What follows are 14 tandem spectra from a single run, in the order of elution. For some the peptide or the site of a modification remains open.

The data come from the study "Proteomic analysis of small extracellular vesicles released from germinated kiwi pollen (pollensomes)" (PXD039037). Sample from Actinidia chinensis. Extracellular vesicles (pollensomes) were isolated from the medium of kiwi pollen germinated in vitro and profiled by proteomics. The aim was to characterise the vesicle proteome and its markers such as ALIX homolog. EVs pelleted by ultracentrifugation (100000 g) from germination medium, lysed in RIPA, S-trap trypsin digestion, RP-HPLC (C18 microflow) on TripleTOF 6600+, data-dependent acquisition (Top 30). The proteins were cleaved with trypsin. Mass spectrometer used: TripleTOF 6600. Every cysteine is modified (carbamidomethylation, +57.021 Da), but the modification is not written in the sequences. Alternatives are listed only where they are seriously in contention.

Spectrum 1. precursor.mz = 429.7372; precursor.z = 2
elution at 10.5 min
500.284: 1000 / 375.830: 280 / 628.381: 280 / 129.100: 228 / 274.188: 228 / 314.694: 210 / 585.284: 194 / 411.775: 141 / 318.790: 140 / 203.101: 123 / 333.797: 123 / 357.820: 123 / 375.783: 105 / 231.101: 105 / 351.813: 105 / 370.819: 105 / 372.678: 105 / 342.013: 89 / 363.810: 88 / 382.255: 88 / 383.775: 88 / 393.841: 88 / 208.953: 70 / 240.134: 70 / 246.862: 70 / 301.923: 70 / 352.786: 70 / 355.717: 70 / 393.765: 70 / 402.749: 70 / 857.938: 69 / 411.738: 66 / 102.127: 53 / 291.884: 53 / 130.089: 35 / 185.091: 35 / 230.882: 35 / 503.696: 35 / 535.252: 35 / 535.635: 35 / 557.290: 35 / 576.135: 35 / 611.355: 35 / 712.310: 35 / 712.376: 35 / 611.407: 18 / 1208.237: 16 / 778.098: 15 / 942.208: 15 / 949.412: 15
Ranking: none found

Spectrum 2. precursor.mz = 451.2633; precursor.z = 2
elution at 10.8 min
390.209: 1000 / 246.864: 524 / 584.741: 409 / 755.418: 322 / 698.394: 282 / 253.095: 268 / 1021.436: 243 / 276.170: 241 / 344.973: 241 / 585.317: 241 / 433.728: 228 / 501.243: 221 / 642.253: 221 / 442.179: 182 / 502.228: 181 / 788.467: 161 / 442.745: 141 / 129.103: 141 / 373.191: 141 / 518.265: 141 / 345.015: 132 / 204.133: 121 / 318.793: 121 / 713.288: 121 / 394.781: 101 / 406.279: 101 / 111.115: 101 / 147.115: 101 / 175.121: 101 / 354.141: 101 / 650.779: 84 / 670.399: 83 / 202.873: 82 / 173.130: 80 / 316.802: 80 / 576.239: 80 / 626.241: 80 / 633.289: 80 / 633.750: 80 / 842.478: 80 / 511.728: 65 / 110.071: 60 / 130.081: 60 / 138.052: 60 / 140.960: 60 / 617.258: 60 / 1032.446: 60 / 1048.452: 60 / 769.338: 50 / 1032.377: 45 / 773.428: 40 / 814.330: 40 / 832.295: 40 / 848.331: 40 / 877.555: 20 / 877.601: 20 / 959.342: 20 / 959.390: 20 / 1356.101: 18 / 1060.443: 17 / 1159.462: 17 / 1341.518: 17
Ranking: unknown

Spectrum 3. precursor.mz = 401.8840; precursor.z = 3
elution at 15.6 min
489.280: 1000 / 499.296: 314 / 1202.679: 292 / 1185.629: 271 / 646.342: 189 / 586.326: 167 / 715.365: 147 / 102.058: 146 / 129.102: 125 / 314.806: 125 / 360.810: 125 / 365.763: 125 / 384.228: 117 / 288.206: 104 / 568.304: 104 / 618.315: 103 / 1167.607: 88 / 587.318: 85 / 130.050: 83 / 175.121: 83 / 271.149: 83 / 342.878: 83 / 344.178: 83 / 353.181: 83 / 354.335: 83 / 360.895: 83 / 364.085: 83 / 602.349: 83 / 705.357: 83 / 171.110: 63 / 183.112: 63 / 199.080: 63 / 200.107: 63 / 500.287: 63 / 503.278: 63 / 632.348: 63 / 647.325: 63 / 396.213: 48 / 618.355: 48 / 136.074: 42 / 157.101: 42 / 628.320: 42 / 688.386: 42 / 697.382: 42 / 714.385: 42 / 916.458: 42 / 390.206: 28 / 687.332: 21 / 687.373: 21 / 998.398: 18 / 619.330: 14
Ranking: not identified

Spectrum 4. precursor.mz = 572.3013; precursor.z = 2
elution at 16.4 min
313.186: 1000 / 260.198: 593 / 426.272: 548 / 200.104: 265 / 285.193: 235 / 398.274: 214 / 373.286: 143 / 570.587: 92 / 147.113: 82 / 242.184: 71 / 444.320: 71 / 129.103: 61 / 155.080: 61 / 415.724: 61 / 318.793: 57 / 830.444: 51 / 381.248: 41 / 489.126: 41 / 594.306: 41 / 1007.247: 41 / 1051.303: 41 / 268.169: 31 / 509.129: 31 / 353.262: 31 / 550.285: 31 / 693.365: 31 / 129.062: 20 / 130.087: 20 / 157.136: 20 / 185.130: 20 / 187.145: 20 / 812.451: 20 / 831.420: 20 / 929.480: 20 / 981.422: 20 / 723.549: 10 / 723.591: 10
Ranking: unassigned

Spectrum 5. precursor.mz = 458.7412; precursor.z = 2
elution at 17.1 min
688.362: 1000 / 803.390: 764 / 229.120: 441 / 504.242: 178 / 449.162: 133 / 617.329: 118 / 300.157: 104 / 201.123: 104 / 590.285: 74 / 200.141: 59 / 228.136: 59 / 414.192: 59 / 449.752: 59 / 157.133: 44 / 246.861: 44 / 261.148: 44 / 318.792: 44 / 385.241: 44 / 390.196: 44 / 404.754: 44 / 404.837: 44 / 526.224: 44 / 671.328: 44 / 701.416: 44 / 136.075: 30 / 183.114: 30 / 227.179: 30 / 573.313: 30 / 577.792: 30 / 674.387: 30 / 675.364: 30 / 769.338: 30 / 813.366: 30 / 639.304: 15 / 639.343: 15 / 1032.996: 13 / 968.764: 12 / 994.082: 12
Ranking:
#1 IDALNENK 0.90
Interpreted peaks:
688.362  y6
803.390  y7
229.120  b2
504.242  y4
617.329  y5
300.157  b3
201.123  a2
200.141  int(LN-CO)
228.136  int(LN)
390.196  y3
671.328  y6-NH3
639.304  b6-NH3

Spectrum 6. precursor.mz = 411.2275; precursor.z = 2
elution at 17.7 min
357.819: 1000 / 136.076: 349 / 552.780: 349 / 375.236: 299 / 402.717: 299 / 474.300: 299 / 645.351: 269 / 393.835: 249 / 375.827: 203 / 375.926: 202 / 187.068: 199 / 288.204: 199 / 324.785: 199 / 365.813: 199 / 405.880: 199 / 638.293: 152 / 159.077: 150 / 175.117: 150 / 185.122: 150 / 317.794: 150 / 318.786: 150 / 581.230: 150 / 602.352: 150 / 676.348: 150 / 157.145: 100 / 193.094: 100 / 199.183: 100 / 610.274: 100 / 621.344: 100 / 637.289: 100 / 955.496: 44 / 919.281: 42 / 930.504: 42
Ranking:
#1 DALFSLR 0.55
#2 something unlisted 0.45
Interpreted peaks:
375.236  y3
402.717  prec-NH3^2
187.068  b2
288.204  y2
159.077  a2
175.117  y1

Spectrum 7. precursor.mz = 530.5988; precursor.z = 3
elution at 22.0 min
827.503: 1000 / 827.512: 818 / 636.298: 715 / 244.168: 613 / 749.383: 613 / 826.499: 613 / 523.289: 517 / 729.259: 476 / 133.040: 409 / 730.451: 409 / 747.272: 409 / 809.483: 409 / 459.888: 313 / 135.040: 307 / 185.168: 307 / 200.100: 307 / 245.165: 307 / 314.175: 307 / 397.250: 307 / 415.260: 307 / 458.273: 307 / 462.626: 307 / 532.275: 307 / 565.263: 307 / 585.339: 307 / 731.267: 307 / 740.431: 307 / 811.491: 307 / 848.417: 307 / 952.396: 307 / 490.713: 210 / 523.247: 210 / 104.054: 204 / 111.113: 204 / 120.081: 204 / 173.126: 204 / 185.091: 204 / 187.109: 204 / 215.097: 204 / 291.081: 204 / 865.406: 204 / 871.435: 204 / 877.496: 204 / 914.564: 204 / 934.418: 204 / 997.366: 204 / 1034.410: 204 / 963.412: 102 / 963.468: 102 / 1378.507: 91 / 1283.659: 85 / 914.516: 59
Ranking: no confident match

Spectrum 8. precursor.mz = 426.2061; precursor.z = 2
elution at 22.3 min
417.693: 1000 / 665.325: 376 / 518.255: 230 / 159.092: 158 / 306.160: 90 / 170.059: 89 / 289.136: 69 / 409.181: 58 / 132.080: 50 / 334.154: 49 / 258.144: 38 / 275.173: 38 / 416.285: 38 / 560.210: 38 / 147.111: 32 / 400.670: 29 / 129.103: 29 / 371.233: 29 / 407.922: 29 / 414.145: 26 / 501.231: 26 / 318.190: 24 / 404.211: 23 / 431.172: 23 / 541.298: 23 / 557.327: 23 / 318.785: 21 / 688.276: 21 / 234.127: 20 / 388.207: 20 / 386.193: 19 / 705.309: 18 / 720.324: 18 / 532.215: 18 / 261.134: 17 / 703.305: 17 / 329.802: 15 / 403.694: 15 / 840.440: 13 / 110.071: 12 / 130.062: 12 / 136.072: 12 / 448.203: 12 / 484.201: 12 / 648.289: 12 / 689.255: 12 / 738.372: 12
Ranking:
#1 WFGDAQK 0.35
#2 something unlisted 0.65
Interpreted peaks:
417.693  prec-NH3^2
665.325  y6
518.255  y5
159.092  Imm-W
306.160  a2
334.154  b2
258.144  y2-NH3
275.173  y2
147.111  y1
129.103  y1-H2O
501.231  y5-NH3
688.276  b6-NH3
705.309  b6
648.289  y6-NH3

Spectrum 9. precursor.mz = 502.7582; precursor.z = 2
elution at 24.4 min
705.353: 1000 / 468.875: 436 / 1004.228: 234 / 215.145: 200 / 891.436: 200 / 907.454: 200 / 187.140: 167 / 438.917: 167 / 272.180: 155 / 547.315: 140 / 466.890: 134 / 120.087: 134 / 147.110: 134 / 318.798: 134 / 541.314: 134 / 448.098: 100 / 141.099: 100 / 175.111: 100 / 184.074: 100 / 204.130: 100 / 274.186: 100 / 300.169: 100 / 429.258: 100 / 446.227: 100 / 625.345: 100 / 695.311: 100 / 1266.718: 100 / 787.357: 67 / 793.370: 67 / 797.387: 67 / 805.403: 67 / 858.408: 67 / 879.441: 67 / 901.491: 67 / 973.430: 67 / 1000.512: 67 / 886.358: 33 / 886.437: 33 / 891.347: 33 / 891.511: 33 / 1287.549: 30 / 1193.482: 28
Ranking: no confident match

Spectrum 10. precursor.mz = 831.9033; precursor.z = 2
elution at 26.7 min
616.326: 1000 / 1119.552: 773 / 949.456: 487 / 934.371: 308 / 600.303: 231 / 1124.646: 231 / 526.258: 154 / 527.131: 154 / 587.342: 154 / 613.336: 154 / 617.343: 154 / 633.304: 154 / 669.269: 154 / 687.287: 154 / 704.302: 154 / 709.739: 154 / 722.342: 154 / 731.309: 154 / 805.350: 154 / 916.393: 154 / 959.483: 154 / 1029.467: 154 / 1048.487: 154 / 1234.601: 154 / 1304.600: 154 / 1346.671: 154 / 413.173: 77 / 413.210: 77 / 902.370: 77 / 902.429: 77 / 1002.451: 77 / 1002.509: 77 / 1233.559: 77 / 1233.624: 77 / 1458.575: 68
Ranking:
#1 ASASNLCTEIPDSAVK 0.90
Interpreted peaks:
616.326  y6
1119.552  y10
526.258  b6-H2O
687.287  b7-NH3
704.302  b7
805.350  b8
916.393  b9-H2O
1029.467  b10-H2O
1346.671  y12
413.173  b5-H2O

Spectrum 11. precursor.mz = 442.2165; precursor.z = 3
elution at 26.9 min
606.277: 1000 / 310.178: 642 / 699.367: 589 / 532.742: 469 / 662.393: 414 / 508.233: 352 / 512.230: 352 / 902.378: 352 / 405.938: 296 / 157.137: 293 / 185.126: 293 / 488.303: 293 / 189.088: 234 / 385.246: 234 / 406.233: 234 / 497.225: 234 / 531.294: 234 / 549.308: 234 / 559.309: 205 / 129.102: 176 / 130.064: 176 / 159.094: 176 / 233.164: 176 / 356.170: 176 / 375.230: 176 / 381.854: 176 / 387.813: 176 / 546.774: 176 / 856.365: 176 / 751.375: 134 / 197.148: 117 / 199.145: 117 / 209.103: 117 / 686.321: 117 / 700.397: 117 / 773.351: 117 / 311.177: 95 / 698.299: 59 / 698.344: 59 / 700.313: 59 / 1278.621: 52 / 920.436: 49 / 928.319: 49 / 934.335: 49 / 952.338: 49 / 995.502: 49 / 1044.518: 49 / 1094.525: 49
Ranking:
#1 LFAHGTWSDYK 0.85
#2 something unlisted 0.15
Interpreted peaks:
606.277  y10^2
310.178  y2
532.742  y9^2
508.233  b9^2
512.230  y4
497.225  y8^2
129.102  y1-H2O
159.094  Imm-W
233.164  a2
356.170  int(FAH)

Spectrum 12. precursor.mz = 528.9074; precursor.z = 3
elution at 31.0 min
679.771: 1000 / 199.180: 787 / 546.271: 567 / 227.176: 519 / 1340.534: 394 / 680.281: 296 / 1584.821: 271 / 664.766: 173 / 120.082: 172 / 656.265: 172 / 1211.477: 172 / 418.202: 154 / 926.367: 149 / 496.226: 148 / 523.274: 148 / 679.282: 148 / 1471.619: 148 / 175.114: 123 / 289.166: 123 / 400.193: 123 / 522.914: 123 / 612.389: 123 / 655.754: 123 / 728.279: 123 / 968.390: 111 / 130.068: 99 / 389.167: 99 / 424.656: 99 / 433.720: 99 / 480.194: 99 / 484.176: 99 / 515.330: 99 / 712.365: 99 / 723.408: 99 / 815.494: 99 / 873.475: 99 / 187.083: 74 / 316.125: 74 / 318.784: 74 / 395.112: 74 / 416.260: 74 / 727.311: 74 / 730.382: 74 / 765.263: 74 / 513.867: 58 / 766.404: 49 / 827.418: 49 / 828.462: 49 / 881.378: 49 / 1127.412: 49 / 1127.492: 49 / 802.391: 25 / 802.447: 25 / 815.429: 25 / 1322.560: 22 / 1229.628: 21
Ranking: no reliable match

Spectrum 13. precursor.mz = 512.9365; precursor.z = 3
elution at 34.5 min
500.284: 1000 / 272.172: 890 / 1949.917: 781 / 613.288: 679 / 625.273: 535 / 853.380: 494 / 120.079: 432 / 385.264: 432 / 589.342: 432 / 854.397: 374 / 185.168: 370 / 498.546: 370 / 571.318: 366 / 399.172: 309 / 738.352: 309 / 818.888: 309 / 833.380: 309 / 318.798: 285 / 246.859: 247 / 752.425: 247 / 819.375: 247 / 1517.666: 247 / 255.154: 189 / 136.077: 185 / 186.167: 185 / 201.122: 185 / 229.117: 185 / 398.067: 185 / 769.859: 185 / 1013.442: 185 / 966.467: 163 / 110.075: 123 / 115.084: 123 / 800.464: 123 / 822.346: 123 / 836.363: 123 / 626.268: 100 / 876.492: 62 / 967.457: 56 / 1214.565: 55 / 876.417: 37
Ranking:
#1 NHFPEIDIAPLDR 0.80
#2 something unlisted 0.20
Interpreted peaks:
500.284  y4
625.273  b5
853.380  b7
120.079  Imm-F
571.318  y5
399.172  b3
738.352  b6
966.467  b8
836.363  b7-NH3

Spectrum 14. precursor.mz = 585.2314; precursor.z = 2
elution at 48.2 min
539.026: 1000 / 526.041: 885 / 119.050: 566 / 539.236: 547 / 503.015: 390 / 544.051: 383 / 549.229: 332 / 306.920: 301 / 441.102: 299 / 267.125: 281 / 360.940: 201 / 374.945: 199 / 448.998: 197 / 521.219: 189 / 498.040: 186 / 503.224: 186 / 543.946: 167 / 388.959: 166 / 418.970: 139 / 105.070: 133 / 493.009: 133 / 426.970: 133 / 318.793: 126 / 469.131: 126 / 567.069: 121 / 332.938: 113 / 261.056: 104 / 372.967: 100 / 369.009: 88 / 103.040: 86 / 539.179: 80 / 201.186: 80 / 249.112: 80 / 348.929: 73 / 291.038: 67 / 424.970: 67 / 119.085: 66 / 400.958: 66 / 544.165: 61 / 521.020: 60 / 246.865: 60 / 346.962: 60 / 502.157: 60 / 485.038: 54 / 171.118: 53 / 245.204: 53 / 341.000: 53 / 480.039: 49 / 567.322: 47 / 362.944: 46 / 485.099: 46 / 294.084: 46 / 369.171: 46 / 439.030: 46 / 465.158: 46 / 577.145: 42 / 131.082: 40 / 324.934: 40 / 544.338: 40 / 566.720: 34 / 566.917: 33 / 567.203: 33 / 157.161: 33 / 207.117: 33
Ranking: unassigned